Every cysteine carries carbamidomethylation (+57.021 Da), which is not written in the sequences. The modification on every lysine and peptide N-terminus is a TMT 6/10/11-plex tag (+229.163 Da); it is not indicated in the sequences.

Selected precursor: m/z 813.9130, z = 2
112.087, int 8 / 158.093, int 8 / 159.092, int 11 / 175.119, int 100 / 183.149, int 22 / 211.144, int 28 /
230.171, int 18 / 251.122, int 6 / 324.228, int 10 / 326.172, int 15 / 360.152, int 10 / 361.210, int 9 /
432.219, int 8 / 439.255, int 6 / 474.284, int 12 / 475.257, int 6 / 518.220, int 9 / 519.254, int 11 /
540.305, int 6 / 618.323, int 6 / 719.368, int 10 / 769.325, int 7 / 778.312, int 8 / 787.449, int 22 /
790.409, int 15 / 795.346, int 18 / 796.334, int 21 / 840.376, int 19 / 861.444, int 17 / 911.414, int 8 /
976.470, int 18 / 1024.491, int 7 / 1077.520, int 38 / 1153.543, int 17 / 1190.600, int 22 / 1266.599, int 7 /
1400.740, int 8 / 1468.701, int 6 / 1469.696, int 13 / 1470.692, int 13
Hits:
1. MNYSDAIEWLR (99%)
Modified residues: only the fixed ones
Chemical formula: C70[13C]4H112N17[15N]O21S
Precursor mass error: +2.4 ppm
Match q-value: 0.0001
Neutral mass: 1625.811 Da
Matched peaks: 112.087 is imm R-NH3, 158.093 is y1-NH3, 159.092 is imm W, 175.119 is y1, 230.171 is tag ion, 361.210 is b1, 474.284 is y3, 475.257 is b2, 787.449 is y6, 840.376 is b5, 911.414 is b6, 1024.491 is b7, 1153.543 is b8, 1266.599 is y10

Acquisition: The sample under study is from Rattus norvegicus. The sample: material: adenohypophysis; multiplexed conditions: negative control and GnRH (gonadorelin) treated. Proteins were subjected to digestion with trypsin. Recorded with HCD fragmentation (instrument: Q Exactive HF).